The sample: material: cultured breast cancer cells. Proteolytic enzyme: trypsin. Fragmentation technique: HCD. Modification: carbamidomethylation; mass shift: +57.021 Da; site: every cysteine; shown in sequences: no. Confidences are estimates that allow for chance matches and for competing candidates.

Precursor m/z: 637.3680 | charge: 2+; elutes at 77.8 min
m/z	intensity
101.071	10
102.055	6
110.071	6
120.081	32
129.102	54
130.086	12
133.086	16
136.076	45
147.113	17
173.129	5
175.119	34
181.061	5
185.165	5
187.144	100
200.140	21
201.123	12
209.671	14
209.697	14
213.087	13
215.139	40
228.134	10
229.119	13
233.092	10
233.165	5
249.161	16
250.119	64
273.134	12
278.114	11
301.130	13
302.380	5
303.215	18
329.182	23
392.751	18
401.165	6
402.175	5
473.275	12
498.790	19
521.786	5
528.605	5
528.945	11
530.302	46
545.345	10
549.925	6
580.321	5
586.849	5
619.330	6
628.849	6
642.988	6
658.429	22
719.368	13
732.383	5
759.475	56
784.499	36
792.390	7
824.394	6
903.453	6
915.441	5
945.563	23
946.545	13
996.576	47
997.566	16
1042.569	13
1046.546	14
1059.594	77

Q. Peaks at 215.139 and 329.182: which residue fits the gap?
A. Taking the difference yields 114.043, in agreement with asparagine (N), residue mass 114.043.

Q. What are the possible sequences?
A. TINWTLLEKR (99%)

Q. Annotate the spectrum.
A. y1 +R 175.119 | y2 +K 303.215 | y4 +LE 545.345 | y5 +L 658.429 | y6 +T 759.475 | y7 +W 945.563 | y7 2+ 473.275 | y8 +N 1059.594 | y8 2+ 530.302 | y9 2+ +I 586.849 | b2 +TI 215.139 | b3 +N 329.182 | y8-NH3 1042.569 | y8-NH3 2+ 521.786 | a2 187.144 | prec-NH3 2+ 628.849 | internal IN-CO 200.140 | internal IN 228.134 | internal NW-CO 273.134 | internal NW 301.130 | internal NWT 402.175 | Imm-E 102.055

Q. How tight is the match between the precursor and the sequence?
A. A theoretical m/z of 637.3668 puts the error at +1.9 ppm.

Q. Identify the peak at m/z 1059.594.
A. Assignment for m/z 1059.594: y8, i.e. the last 8 residues (NWTLLEKR), charge 1+.

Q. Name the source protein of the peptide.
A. Protein kinase C delta type (PRKCD, Q05655), residues 605 to 614.

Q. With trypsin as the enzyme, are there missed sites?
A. 1 in total, after K9.